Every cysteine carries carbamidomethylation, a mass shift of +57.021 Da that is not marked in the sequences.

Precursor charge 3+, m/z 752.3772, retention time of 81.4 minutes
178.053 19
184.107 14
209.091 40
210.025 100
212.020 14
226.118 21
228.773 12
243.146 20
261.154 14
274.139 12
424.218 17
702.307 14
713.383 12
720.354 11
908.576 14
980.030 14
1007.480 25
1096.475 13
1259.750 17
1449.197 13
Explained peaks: 261.15 y2 +NK, 424.22 y3 +Y, 702.31 y5 +YD, 243.15 b2 +NK, 908.58 b8, 713.38 b12^2, 226.12 b2-17
Potential peptides:
1. NKVVRPTLLCDEQYDYNK	90%
Modified residues: only the fixed ones
Elemental formula: C98H155N27O32S
Monoisotopic mass: 2254.1052 Da
Matched intensity: 27%
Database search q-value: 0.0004
Neutral mass: 2254.110 Da
Order not shown by the fragments: N1-K2, V3-L8, L9-E12, Y14-D15, N17-K18

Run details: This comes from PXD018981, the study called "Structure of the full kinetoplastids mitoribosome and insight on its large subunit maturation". Species listed for the study: Leishmania tarentolae and Trypanosoma cruzi cruzi. The enzyme used for digestion was trypsin. Measured on Q Exactive.